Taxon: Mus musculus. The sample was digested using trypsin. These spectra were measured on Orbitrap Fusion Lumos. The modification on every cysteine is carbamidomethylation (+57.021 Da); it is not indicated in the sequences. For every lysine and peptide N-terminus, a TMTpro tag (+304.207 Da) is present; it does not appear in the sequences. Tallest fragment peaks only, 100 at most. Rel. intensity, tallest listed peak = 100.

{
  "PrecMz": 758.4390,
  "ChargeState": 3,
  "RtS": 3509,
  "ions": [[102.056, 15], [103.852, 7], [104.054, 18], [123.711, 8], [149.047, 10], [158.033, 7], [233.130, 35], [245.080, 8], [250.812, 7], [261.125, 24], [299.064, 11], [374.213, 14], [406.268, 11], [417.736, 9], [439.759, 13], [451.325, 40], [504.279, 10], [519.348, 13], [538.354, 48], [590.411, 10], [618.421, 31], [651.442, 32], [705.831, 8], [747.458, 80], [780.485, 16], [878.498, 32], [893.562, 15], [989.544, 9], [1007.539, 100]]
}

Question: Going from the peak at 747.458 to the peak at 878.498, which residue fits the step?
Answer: Gap of 131.040 observed, consistent with residue mass 131.040 for methionine (M).

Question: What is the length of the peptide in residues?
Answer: Residue count: 14.

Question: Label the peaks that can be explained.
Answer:
451.325	y1+
538.354	y2+
651.442	y3+
780.485	y4+
893.562	y5+
406.268	b1+
519.348	b2+
618.421	b3+
747.458	b4+
878.498	b5+
1007.539	b6+
989.544	b6-H2O+
590.411	a3+
233.130	int PY-CO
261.125	int PY
102.056	immonium E
104.054	immonium M

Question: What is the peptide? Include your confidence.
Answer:
1) TLVEMEPYLLELSK - 99%

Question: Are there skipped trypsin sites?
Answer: Count: 0.

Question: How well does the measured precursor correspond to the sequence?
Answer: By calculation the m/z is 758.4368, which means an error of +2.9 ppm.

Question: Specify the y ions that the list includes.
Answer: y1, y2, y3, y4 and y5.

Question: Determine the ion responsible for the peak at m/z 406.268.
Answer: m/z 406.268 represents b1+, namely the first residue (T), charge 1+.